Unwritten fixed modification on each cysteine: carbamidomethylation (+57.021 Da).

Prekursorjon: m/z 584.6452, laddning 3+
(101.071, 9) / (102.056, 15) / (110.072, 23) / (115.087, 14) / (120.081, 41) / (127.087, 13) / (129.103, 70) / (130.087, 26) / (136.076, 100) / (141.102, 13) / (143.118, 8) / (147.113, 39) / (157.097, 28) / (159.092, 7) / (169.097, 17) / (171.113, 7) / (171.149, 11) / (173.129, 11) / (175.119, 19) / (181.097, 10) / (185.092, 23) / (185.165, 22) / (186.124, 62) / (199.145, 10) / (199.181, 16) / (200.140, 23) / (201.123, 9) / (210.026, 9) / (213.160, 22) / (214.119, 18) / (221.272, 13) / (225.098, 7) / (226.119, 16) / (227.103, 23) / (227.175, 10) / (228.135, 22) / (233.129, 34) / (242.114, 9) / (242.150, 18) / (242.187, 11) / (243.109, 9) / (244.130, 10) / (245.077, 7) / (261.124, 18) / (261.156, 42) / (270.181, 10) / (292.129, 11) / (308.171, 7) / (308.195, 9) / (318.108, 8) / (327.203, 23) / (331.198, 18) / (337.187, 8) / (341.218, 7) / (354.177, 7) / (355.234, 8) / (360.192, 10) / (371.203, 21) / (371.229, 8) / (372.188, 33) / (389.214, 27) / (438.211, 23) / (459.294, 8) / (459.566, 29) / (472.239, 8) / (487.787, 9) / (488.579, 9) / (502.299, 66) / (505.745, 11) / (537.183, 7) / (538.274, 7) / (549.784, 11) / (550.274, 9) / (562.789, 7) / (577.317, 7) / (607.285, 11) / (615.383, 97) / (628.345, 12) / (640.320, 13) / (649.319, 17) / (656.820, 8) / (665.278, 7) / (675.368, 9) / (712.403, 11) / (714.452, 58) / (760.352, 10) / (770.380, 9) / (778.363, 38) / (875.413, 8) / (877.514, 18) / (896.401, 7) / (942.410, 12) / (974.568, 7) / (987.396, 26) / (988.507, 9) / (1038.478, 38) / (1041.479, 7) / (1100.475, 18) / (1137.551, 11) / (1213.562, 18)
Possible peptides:
1) LKEYDEPYVLLQNK (confidence 99%)
Modifications: none | Chemical formula: C81H126N18O25 | Calculated monoisotopic mass: 1750.9142 Da | Cleavages seen: 11 of 13 | From protein: ATP-binding cassette sub-family C member 4 (ABCC4, O15439) | Taxon: Homo sapiens
Interpreted peaks:
- y1 +K, 147.11
- y2 +N, 261.16
- y3 +Q, 389.21
- y4 +L, 502.30
- y5 +L, 615.38
- y5²⁺, 308.20
- y6 +V, 714.45
- y7 +Y, 877.51
- y8 +P, 974.57
- y8²⁺, 487.79
- b2 +LK, 242.19
- b3 +E, 371.23
- b5 +YD, 649.32
- b6 +E, 778.36
- b7 +P, 875.41
- b7²⁺, 438.21
- b8 +Y, 1038.48
- b9 +V, 1137.55
- y1-H2O, 129.10
- y1-NH3, 130.09
- y2-NH3, 244.13
- y3-H2O, 371.20
- y3-NH3, 372.19
- b6-H2O, 760.35
- internal LLQ, 355.23
- internal PYV, 360.19
- internal EYDE, 537.18
- Q immonium, 101.07
- E immonium, 102.06
- Y immonium, 136.08

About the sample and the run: The sample originates from Homo sapiens. Sample conditions: material: kidney tissue; method: LC-MS/MS, Q Exactive HF. The digesting enzyme was trypsin. Precursor fragmentation: HCD.